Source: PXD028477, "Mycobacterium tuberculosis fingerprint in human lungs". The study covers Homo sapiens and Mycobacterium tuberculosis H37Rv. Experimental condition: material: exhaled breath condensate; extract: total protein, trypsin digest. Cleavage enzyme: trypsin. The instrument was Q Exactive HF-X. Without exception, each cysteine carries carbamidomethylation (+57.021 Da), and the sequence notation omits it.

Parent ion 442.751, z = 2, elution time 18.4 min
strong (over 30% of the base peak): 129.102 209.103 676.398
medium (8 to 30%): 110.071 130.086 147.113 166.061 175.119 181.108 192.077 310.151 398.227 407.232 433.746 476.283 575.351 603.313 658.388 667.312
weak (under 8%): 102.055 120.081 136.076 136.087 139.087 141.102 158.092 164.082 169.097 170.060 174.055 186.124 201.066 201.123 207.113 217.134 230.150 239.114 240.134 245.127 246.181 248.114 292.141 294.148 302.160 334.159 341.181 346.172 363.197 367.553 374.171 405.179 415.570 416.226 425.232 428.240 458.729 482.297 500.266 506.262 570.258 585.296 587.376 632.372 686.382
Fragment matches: y1 = 175.119, y3 = 363.197, y4 = 476.283, y5 = 575.351, y6 = 676.398, y7++ = 407.232, b2 = 209.103, b3 = 310.151, y1-NH3 = 158.092, y2-NH3 = 245.127, y3-NH3 = 346.172, y6-H2O = 658.388, y7-H2O++ = 398.227, b3-H2O = 292.141, a2 = 181.108, p-H2O++ = 433.746, int. TV = 201.123, int. HT = 239.114, imm(H) = 110.071
Candidate sequences:
- AHTVITSR [99%]
Modifications: none | Elemental formula: C37H65N13O12 | Explained intensity: 49% | Measured neutral mass: 883.487 Da | Peptide ends: one end was not made by the enzyme